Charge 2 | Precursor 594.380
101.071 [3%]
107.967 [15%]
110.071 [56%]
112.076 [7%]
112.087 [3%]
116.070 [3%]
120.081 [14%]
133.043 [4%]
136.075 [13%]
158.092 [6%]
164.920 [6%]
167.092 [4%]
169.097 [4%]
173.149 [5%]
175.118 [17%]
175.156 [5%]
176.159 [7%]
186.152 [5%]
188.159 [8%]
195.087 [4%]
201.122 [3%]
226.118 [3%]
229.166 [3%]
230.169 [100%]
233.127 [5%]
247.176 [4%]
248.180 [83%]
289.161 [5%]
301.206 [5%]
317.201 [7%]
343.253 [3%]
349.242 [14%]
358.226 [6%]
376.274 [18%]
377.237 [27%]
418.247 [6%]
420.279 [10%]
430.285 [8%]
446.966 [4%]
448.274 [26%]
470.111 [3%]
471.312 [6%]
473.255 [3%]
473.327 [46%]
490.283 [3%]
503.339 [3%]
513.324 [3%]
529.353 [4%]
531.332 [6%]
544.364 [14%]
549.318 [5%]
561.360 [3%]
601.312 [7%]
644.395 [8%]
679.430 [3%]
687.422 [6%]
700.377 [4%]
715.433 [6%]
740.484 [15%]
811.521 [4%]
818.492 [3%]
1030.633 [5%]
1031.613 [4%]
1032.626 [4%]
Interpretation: (+229.16)-FAPVAPK(+229.16) - 99%
Mods: a TMT 6/10/11-plex tag on the N-terminus and a TMT 6/10/11-plex tag on K7
Molecular formula: C52[13C]8H96N10[15N]2O12
Calculated monoisotopic mass: 1186.7480 Da
Intensity explained: 43%
Backbone bonds with an ion: 5 of 6
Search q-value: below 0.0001
Protein match: Zyxin (Zyx, Q62523)
Neutral mass: 1186.745 Da
Order taken from the database: P3-V4
Identified fragments: 120.081 is imm(F), 230.169 is cleaved tag, 349.242 is a1, 376.274 is y1, 377.237 is b1, 420.279 is a2, 448.274 is b2, 473.327 is y2, 544.364 is y3, 644.395 is b4, 715.433 is b5, 740.484 is y5, 811.521 is y6

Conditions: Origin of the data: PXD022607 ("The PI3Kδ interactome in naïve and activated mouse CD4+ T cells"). Organism of origin: Mus musculus. Experimental condition: material: CD4+ T cell blasts; extract: streptavidin affinity purification; mixed: p110δ-AviTag vs control pull-down, unstimulated vs TCR-stimulated. Proteolysis was carried out with trypsin. Spectra were acquired by HCD fragmentation; the instrument was Q Exactive Plus.